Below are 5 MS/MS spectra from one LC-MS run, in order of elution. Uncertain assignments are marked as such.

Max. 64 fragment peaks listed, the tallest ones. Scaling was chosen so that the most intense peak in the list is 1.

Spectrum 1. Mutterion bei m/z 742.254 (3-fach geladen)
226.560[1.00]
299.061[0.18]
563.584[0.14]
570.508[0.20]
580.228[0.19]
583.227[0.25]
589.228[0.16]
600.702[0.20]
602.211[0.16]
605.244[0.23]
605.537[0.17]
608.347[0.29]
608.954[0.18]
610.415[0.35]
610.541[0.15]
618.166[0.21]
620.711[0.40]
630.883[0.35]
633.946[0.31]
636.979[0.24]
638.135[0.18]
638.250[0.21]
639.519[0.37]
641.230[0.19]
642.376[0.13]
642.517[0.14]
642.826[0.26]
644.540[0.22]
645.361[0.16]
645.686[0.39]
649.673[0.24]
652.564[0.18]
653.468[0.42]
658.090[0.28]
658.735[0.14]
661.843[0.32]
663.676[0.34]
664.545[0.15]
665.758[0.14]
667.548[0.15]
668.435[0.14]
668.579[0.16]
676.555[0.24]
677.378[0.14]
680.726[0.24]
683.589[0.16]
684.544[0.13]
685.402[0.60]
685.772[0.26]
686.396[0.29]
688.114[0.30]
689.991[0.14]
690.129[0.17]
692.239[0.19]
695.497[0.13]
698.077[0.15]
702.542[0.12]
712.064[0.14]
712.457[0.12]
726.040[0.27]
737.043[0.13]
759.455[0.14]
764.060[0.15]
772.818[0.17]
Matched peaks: no ion series assigned
Rank 1: no confident match

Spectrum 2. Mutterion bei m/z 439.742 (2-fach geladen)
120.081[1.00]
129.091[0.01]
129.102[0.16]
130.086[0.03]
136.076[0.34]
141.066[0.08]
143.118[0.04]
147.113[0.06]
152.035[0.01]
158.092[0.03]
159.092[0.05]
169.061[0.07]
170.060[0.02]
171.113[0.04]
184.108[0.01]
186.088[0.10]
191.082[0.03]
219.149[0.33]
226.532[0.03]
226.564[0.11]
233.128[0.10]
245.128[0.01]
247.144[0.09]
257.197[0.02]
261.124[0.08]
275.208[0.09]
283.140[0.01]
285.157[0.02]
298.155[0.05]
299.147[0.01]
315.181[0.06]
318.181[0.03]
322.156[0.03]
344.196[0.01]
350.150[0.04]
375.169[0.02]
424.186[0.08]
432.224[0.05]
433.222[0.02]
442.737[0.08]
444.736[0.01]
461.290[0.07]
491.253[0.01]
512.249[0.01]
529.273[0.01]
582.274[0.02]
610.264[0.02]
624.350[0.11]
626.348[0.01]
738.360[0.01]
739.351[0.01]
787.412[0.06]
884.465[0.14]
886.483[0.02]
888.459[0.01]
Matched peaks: no ion series assigned
Rank 1: not identified
Seems to contain ions of: FVANPYYWKK [z=3] - y1+ 147.113, b2+ 247.144, y2+ 275.208, b3+ 318.181, b4+ 432.224, y3+ 461.290, b5+ 529.273, y4+ 624.350, y5+ 787.412, y6+ 884.465

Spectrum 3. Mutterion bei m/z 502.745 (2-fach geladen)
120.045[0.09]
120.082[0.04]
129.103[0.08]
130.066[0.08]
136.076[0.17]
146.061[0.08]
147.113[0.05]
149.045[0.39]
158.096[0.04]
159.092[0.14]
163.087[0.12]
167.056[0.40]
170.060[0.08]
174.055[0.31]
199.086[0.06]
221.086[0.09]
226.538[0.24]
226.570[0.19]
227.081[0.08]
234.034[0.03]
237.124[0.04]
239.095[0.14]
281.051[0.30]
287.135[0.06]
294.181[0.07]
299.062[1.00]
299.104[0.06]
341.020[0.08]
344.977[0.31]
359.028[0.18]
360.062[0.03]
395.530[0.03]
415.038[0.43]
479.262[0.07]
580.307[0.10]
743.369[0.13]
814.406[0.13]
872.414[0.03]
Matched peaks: no ion series assigned
Rank 1: unknown

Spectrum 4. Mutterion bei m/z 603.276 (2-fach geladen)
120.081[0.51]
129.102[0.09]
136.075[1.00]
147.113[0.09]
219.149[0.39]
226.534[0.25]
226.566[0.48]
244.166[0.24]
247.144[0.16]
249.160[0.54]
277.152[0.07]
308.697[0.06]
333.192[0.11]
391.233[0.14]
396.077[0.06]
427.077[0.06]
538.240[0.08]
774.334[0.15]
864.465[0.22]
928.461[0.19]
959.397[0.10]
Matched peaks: no ion series assigned
Rank 1: no peptide assigned

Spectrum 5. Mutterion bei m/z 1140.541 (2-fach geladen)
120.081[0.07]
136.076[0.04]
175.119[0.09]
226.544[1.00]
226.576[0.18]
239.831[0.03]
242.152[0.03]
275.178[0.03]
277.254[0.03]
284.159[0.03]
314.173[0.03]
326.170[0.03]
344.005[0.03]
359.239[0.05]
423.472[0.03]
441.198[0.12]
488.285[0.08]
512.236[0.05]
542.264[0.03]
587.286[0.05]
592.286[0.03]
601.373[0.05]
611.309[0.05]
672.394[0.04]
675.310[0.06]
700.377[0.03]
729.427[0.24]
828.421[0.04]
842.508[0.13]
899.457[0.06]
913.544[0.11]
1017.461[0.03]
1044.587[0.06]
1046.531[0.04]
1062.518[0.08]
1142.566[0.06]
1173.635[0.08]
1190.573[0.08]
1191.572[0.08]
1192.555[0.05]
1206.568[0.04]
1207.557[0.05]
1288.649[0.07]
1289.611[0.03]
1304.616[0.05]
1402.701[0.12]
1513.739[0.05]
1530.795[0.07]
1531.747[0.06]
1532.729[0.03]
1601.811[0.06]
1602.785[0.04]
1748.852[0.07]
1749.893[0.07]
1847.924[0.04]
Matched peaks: no ion series assigned
Rank 1: unknown
Seems to contain ions of: VMENILQAYPDIDAVFAQNDEMALGAIEAIR [z=3] - y1+ 175.119, y3+ 359.239, y4+ 488.285, b5+ 587.286, y7+ 729.427, y8+ 842.508, y9+ 913.544, y10+ 1044.587, y11+ 1173.635, y12+ 1288.649, y13+ 1402.701, y16+ 1748.852, y17+ 1847.924

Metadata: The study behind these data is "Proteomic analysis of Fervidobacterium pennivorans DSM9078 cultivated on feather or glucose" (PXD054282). Organism of origin: Fervidobacterium pennivorans DSM 9078. Recorded for this sample: strain: DSM 9078; genome: CP003260. Proteins were proteolysed with trypsin. Instrument used: Orbitrap Exploris 480.